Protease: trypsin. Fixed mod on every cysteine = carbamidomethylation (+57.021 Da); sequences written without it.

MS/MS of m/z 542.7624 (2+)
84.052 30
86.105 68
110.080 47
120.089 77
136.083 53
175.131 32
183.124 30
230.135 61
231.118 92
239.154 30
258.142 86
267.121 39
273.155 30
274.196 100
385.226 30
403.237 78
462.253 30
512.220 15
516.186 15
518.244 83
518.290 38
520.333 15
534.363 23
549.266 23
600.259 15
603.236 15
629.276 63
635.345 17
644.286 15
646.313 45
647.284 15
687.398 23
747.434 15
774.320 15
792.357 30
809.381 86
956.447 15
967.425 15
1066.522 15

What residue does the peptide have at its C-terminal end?
Arginine, i.e. R.

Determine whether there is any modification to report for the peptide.
Negative.

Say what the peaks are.
403.237 y3 +EVR, 646.313 y5 +QD, 809.381 y6 +Y, 956.447 y7 +F, 385.226 y3-18, 792.357 y6-17

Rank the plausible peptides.
QFYQDEVR
P(correct): 0.95

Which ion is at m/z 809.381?
m/z 809.381 is identified as y6, representing the last 6 residues (YQDEVR), charge 1+.

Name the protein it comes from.
Large ribosomal subunit protein uL5 (rplE, A0A2T6SR83, Helicobacter pylori), residues 6 to 13.

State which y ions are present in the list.
y3, y5, y6 and y7.

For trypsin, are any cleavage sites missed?
No, none.